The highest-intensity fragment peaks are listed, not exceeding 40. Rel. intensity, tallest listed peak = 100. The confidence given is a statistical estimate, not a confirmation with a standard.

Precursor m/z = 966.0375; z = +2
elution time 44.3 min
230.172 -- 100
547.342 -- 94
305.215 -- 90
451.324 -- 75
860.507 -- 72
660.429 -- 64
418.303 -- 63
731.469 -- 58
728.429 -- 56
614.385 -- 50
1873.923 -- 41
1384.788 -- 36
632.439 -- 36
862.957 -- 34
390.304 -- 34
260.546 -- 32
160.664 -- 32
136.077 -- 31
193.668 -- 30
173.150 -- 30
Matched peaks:
immonium Y	136.08
whole tag	305.22
a1	390.30
b1	418.30
y1	451.32
b2	547.34
y2	614.39
a3	632.44
b3	660.43
y3	728.43
b4	731.47
b5	860.51
First choice: [TMTpro]-LELAEVEDNYK[TMTpro] [almost certain]
Modifications: a TMTpro tag on the N-terminus and a TMTpro tag on K11
Formula: C74[13C]14H141N15[15N]4O28
Calculated mass: 1930.0545 Da
Explained intensity: 68%
Bonds covered: 8 of 10
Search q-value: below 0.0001
Protein: Tax1-binding protein 1 homolog (Tax1bp1, Q3UKC1)
Residues: 580-590
Taxon: Mus musculus

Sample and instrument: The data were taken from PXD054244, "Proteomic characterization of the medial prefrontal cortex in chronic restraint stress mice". This sample is of Mus musculus origin. Recorded for this sample: material: medial prefrontal cortex. Protease for the digest: trypsin. Instrument of acquisition: Orbitrap Fusion Lumos.